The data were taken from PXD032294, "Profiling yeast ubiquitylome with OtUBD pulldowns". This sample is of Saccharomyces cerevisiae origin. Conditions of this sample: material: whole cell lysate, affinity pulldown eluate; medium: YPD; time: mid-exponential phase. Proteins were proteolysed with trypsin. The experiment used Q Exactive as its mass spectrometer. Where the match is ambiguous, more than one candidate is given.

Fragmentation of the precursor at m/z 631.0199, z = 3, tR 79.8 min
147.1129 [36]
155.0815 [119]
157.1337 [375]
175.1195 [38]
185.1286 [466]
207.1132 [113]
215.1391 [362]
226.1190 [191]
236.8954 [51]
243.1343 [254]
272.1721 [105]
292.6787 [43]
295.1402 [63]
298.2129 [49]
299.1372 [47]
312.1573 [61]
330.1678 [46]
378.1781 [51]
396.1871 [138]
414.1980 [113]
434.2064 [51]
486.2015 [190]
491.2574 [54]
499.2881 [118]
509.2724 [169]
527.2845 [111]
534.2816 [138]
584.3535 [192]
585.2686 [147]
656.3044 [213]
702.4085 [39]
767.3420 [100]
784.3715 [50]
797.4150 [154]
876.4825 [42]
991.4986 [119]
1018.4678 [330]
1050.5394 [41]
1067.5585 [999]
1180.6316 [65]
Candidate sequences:
1) AILPGASTIPASNNPSKPR	90%
Calculated mass: 1890.0323 Da
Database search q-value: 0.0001
Residues the ladder does not order: A1-I2, P4-T8, P10-N14, P15-K17
Annotation: 175.1195: y(1), 272.1721: y(2), 584.3535: y(5), 292.6787: y(5)++, 1067.5585: y(10), 534.2816: y(10)++, 1180.6316: y(11), 797.4150: y(16)++, 185.1286: b(2), 298.2129: b(3), 1050.5394: y(10)-NH3, 157.1337: a(2), 155.0815: PG internal, 215.1391: TI internal, 226.1190: PGA internal, 299.1372: NPS internal, 414.1980: PGAST internal, 527.2845: PGASTI internal